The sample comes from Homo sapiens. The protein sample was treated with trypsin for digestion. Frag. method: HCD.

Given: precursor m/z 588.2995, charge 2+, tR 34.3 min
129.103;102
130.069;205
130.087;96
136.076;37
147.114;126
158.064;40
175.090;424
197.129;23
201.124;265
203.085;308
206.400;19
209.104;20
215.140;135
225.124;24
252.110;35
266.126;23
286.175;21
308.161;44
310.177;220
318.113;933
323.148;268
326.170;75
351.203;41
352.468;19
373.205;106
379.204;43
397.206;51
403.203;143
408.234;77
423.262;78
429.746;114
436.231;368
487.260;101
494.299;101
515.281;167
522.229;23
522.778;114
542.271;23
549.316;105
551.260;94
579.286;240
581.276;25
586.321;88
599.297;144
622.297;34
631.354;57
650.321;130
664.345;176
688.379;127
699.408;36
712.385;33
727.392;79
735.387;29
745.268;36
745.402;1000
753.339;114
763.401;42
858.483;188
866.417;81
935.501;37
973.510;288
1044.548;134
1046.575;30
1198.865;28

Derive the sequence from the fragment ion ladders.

The precursor at m/z 588.2995 with charge 2+ has a neutral mass of 1174.584 Da.

The y series is read from the C-terminus and starts from water plus a proton (19.018):
y1 147.114: +128.096 = K
y2 310.177: +163.063 = Y
y3 423.262: +113.085 = L/I
y4 494.299: +71.037 = A
y5 631.354: +137.055 = H
y6 688.379: +57.025 = G
y7 745.402: +57.023 = G
y8 858.483: +113.081 = L/I
y9 973.510: +115.027 = D
y10 1044.548: +71.038 = A
Step from the last y ion to MH+: 131.04 = M

Stepping through the b ions from the N-terminus, beginning from a proton (1.007):
b2 203.085: +202.078 = perhaps A + M, or D + S, or T + T (order unknown)
b3 318.113: +115.028 = D
b ion 753.339: +435.226 = a gap, not read here
b ion 866.417: +113.078 = L/I
Beyond the last b ion, up to the whole peptide (MH+, less water): 291.16 = perhaps K + Y (order unknown)

The match is MADIGGHAIYK (calculated mass 1174.580 Da). Telling L from I takes more than these masses.

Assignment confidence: high, 99%
Annotated peaks: 147.114 (y1); 310.177 (y2); 423.262 (y3); 494.299 (y4); 631.354 (y5); 688.379 (y6); 745.402 (y7); 373.205 (y7++); 858.483 (y8); 429.746 (y8++); 973.510 (y9); 487.260 (y9++); 1044.548 (y10); 522.778 (y10++); 203.085 (b2); 318.113 (b3); 753.339 (b8); 866.417 (b9); 129.103 (y1-H2O); 130.087 (y1-NH3); 175.090 (a2); 209.104 (int(HA)); 252.110 (int(GGH)); 266.126 (int(GHA)); 323.148 (int(GGHA)); 136.076 (imm(Y))